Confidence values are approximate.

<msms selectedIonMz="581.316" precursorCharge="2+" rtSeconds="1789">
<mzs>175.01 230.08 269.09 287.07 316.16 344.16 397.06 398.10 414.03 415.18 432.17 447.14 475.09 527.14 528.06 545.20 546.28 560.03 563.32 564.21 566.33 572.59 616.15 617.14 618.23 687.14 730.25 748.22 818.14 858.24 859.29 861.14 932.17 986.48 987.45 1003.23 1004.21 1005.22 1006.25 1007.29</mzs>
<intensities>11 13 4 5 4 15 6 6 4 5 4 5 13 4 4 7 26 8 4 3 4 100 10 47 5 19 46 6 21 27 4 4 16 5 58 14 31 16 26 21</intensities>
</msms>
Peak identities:
175.01	y1
287.07	y2-NH3
316.16	a1
344.16	b1 or y6++
414.03	y3-H2O
415.18	y3-NH3
432.17	y3
447.14	a2
475.09	b2
527.14	y4-H2O
545.20	y4
546.28	b3
572.59	parent-H2O++
616.15	y5
617.14	b4
618.23	b4 isotope
687.14	y6
730.25	b5
818.14	y7
858.24	b6
859.29	b6 isotope
987.45	b7
Putative peptide: (tmt)-NMAALQER [99%]
Mods: a TMT 6/10/11-plex tag on the N-terminus
Elemental formula: C45[13C]4H85N14[15N]O15S
Cleavages seen: 7 of 7
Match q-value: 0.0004
Protein: GRIP1-associated protein 1 (Gripap1, Q8VD04)
Residues: 146-153
Organism: Mus musculus
Stretches of unproven order: none

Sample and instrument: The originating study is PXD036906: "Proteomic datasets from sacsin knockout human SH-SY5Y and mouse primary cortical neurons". The biological source of the sample is Mus musculus. The enzyme used for digestion was trypsin. Acquired with CID fragmentation. Fragment tolerance: 0.5 m/z.